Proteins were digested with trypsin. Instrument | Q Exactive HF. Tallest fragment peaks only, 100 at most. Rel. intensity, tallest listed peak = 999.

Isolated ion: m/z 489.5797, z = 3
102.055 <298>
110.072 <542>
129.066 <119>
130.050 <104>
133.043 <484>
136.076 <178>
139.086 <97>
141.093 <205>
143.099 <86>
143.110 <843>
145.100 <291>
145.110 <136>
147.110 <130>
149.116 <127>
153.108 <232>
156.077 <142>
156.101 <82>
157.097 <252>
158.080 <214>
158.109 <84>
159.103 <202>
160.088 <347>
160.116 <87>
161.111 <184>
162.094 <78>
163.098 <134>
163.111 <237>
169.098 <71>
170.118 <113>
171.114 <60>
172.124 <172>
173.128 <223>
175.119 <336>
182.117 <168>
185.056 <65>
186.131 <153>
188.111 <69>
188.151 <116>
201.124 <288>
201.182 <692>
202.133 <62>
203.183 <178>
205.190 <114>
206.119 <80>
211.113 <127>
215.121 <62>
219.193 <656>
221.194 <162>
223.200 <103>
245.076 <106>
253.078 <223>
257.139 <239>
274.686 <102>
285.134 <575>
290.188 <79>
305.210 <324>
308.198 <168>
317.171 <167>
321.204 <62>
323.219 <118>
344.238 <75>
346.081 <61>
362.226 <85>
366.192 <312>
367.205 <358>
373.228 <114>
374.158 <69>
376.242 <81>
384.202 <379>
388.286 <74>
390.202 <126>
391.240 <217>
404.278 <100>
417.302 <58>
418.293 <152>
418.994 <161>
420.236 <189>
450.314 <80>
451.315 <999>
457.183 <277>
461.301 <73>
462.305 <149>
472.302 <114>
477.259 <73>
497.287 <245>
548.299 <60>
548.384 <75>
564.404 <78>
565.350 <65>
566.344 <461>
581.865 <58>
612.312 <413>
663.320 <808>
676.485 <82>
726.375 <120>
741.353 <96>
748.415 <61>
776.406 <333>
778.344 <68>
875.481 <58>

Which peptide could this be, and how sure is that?
1. HFVLDEC(cam)DK(itraq8) | high, 99%

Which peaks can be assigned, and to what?
102.055 [imm. E], 110.072 [imm. H], 133.043 [imm. C(cam)], 257.139 [a2], 285.134 [b2], 305.210 [whole tag], 366.192 [b3-H2O], 384.202 [b3], 451.315 [y1], 497.287 [b4], 566.344 [y2], 612.312 [b5], 726.375 [y3], 741.353 [b6]

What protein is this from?
RNA helicase (C7M84_007670, A0A423TBN8), residues 262 to 270; it is shared, with other genes numbering 1.

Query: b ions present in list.
b2, b3, b4, b5 and b6.